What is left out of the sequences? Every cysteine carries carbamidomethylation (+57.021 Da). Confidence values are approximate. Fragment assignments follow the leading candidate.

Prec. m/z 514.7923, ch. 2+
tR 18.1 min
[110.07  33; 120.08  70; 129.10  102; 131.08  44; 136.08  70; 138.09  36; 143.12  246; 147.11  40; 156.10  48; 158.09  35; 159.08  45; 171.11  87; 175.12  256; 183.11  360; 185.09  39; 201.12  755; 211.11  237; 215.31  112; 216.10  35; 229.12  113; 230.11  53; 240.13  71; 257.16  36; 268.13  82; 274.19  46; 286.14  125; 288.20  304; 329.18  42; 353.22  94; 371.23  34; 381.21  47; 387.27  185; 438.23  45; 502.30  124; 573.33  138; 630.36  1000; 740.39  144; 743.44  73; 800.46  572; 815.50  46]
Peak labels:
* 175.12 = y1 +R
* 274.19 = y2 +V
* 387.27 = y3 +L
* 502.30 = y4 +D
* 573.33 = y5 +A
* 630.36 = y6 +G
* 743.44 = y7 +L
* 800.46 = y8 +G
* 229.12 = b2 +EV
* 286.14 = b3 +G
* 158.09 = y1-NH3
* 257.16 = y2-NH3
* 211.11 = b2-H2O
* 268.13 = b3-H2O
* 381.21 = b4-H2O
* 438.23 = b5-H2O
* 201.12 = a2
* 143.12 = int GL-CO
* 171.11 = int GL
Candidate peptides:
- EVGLGADLVR, 99%
Modifications: none | Formula: C44H77N13O15 | Calculated monoisotopic mass: 1027.5662 Da | Explained intensity: 70% | Bond coverage: 8 of 9

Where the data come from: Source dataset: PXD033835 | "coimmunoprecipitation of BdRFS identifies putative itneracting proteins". This sample is of Brachypodium distachyon origin. Co-IP eluates run briefly on 12.5% SDS-PAGE, excised as single band, reduced, alkylated, in-gel trypsin digested; nanoLC on C18 PepMap 25 cm, 30 min gradient; Q Exactive HF-X top-15 DDA with HCD. Conditions of this sample: material: leaf; health: healthy; extract: co-immunoprecipitation eluate, in-gel trypsin digest. Cleaved with trypsin. MS/MS fragmentation: HCD.